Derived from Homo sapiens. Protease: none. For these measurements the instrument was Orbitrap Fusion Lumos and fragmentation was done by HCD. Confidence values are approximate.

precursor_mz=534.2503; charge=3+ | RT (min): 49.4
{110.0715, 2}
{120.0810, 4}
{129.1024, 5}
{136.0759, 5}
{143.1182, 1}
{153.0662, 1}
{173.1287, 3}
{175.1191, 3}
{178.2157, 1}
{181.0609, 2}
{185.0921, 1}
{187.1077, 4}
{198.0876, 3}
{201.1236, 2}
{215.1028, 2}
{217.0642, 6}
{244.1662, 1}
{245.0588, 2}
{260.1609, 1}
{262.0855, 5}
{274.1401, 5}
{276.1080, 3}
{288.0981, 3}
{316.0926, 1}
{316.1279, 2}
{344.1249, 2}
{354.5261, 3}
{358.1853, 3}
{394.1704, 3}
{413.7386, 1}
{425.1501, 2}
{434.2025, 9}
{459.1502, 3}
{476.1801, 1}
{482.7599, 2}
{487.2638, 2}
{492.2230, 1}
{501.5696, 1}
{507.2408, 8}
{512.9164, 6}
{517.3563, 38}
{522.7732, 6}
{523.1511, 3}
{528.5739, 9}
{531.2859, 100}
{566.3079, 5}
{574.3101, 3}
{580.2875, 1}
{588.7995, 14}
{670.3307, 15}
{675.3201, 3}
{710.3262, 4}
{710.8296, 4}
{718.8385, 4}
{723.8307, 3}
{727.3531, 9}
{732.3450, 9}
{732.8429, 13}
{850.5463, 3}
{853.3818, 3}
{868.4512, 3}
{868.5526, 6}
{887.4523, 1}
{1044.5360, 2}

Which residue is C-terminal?
R, arginine.

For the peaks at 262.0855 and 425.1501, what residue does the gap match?
The gap equals 163.0646 and corresponds to tyrosine (Y), which has a residue mass of 163.0633.

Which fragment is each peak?
531.29,y8(2+)
670.33,y10(2+)
588.80,y9(2+)
727.35,y11(2+)
528.57,precursor-NH3(3+)
512.92,precursor-CH4SO(3+)
522.77,y8-NH3(2+)
566.31,y4
262.09,b2
136.08,Imm-Y
718.84,y11-NH3(2+)
120.08,Imm-F
175.12,y1
523.15,b4-NH3
198.09,b2-CH4SO
482.76,y7(2+)
245.06,b2-NH3
1044.54,y8-NH3
425.15,b3
580.29,y9-NH3(2+)
476.18,b4-CH4SO

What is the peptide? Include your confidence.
{"M[+15.9949]NYDPNQRPFFR": "99%"}

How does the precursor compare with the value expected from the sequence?
With a calculated m/z of 534.2490, the error comes to +2.4 ppm.

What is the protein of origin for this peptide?
Tyrosine-protein kinase JAK1 (JAK1, P23458), residues 828 to 839.

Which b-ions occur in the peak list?
b2 and b3.

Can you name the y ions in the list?
y1, y4, y7, y8, y9, y10 and y11.